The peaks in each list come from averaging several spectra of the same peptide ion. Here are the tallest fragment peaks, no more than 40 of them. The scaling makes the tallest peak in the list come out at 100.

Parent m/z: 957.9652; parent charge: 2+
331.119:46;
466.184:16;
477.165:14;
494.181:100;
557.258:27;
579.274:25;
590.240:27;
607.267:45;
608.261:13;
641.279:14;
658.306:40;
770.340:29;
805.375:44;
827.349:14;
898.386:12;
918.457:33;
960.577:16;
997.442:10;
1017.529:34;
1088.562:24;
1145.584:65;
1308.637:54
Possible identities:
1. NTDYIYGAVIFTGHDTK (0.99)
Chemical formula: C87H127N21O28
Calculated monoisotopic mass: 1913.9159 Da
Intensity explained: 98%
Residues whose order the peaks leave open: N1-D3, G13-K17
Peak labels: 494.181 is b4+, 1145.584 is y11+, 1308.637 is y12+, 331.119 is b3+, 607.267 is b5+, 805.375 is y7+, 658.306 is y6+, 1017.529 is y9+, 918.457 is y8+, 770.340 is b6+, 590.240 is b5-NH3+, 557.258 is y5+, 579.274 is a5+, 1088.562 is y10+, 466.184 is a4+, 827.349 is b7+, 641.279 is y6-NH3+, 477.165 is b4-NH3+, 608.261 is b5+ 13C, 898.386 is b8+, 997.442 is b9+

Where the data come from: The sample comes from Zea mays. Fragmentation was done with CID.